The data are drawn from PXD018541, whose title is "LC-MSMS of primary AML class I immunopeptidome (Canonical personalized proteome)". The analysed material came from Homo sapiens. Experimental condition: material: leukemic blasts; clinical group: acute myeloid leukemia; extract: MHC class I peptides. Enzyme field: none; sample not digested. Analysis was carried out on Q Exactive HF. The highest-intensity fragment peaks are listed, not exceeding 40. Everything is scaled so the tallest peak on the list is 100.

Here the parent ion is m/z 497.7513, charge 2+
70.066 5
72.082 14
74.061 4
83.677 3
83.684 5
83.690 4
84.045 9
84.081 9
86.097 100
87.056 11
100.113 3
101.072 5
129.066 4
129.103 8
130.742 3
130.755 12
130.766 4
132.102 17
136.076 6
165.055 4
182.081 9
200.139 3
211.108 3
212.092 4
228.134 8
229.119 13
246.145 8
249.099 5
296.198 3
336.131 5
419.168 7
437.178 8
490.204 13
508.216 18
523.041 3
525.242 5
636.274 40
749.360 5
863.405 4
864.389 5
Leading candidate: [-17.0265]-QHSTAQLNL - 0.99
Chemical formula: C42H67N13O15
Calculated mass: 993.4880 Da
Precursor mass error: +0.1 ppm
Explained intensity: 70%
Protein match: Zinc finger and BTB domain-containing protein 1 (ZBTB1, Q9Y2K1)
Location: 57-65
Protein's organism: Homo sapiens
Observed mass: 993.488 Da
Matched peaks:
70.066 5 ?
72.082 14 ?
74.061 4 immonium T
83.677 3 ?
83.684 5 ?
83.690 4 ?
84.045 9 a1
84.081 9 ?
86.097 100 immonium L/I
87.056 11 immonium N
100.113 3 ?
101.072 5 immonium Q
129.066 4 ?
129.103 8 ?
130.742 3 ?
130.755 12 ?
130.766 4 ?
132.102 17 y1
136.076 6 ?
165.055 4 ?
182.081 9 ?
200.139 3 ?
211.108 3 ?
212.092 4 ?
228.134 8 y2-H2O
229.119 13 y2-NH3
246.145 8 y2
249.099 5 b2
296.198 3 ?
336.131 5 b3
419.168 7 b4-H2O
437.178 8 b4
490.204 13 b5-H2O
508.216 18 b5
523.041 3 ?
525.242 5 ?
636.274 40 b6
749.360 5 b7
863.405 4 b8
864.389 5 ?